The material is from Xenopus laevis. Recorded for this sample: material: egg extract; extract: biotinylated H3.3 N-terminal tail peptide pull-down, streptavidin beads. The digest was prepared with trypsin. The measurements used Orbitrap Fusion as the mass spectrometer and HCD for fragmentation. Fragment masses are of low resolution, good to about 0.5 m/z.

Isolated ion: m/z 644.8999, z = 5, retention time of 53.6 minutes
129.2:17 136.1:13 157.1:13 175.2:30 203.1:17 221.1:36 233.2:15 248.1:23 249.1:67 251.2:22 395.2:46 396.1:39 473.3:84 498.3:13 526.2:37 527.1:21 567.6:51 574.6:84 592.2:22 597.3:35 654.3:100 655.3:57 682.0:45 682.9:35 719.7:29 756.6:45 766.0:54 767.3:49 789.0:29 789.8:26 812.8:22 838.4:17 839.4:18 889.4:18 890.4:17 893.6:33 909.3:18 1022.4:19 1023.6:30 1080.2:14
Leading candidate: QHFMTFDSDRSGTVEGHELHAALGAMGYR, 90%
Formula: C138H206N42O44S2
Calculated monoisotopic mass: 3219.4615 Da
Matched intensity: 36%
Bond coverage: 8 of 28
Observed mass: 3219.463 Da
Ion assignments: imm Y = 136.1, y(1)-18 = 157.1, y(1) = 175.2, b(2)-18 = 248.1, b(2)-17 = 249.1, y(3) = 395.2, y(4) = 526.2, y(5) = 597.3, y(6) = 654.3, y(7) = 767.3, y(8) = 838.4, b(16)-18^2 or b(7)-18 = 889.4, y(9) = 909.3, b(18)-18^2 = 1022.4